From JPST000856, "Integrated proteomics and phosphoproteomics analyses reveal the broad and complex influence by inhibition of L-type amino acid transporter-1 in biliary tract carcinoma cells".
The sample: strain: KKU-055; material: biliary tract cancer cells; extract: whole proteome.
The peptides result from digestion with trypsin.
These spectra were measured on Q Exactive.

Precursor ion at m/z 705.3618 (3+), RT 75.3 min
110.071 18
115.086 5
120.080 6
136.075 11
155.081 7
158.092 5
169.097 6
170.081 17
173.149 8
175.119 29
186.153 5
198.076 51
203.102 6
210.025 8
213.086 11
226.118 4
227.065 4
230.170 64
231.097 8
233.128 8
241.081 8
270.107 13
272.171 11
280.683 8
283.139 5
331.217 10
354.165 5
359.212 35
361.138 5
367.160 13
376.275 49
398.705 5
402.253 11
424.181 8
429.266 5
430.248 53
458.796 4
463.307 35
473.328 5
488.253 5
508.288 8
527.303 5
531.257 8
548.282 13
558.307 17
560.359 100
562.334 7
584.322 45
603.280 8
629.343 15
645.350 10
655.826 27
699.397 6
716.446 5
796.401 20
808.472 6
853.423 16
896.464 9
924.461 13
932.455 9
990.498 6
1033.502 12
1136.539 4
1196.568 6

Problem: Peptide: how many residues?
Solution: Length: 17 residues.

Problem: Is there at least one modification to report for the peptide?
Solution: Modified: yes (a TMT 6/10/11-plex tag on the N-terminus, deamidation on N6 and a TMT 6/10/11-plex tag on K17).

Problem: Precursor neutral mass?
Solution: Multiplying (m/z − 1.00728) by 3 gives a neutral mass of 2113.064 Da.

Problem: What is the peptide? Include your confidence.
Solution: [TMT6plex]-EAPGPN[Deamidated]GATEEDGVPSK[TMT6plex]
Certainty: 98%
Alternatives: none close

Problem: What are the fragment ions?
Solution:
- y3, 560.36
- cleaved tag, 230.17
- b2, 430.25
- y1, 376.28
- b4, 584.32
- y2, 463.31
- b1, 359.21
- b6, 796.40
- b7, 853.42
- internal GPN[Deamidated], 270.11
- internal PGPN[Deamidated], 367.16
- b8, 924.46
- internal PN[Deamidated], 213.09
- a2, 402.25
- y3-NH3++, 272.17
- a1, 331.22
- a8, 896.46
- internal TE, 231.10
- internal PGPN[Deamidated]G, 424.18
- y3++, 280.68
- internal PG, 155.08
- internal AP, 169.10
- internal TE-CO, 203.10
- b3, 527.30
- y5, 716.45
- internal APG, 226.12
- b10-H2O, 1136.54

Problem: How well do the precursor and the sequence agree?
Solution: The error is +2.6 ppm, given a calculated m/z of 705.3600.

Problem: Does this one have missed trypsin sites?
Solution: Zero missed sites.